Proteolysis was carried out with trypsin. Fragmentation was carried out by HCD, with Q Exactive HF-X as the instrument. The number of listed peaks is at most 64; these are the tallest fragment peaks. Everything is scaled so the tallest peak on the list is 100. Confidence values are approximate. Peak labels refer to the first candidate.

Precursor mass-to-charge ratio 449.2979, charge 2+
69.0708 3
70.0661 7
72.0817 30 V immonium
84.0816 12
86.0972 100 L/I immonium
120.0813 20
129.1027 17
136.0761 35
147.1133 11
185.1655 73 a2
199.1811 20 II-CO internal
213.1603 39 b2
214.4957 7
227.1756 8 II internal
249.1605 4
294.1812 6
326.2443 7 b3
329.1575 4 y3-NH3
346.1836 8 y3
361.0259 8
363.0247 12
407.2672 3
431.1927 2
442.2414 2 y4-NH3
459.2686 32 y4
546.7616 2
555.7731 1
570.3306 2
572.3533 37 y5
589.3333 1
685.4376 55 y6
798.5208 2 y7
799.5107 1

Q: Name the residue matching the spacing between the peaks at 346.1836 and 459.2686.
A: Here the gap is 113.0850, a match for leucine or isoleucine (L/I) with its residue mass of 113.0841.

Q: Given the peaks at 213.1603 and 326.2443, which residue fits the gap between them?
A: The peaks are 113.0840 apart, matching leucine or isoleucine (L/I) with residue mass 113.0841.

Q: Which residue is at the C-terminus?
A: Arginine, symbol R.

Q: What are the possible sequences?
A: VIIILNGR, probability 99%

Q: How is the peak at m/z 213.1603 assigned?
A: At m/z 213.1603: b2, corresponding to the first 2 residues (VI), charge 1+.

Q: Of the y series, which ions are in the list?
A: y3, y4, y5, y6 and y7.

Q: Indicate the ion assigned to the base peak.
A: The annotation at m/z 86.0972 is L/I immonium, which stands for the immonium ion of leucine or isoleucine.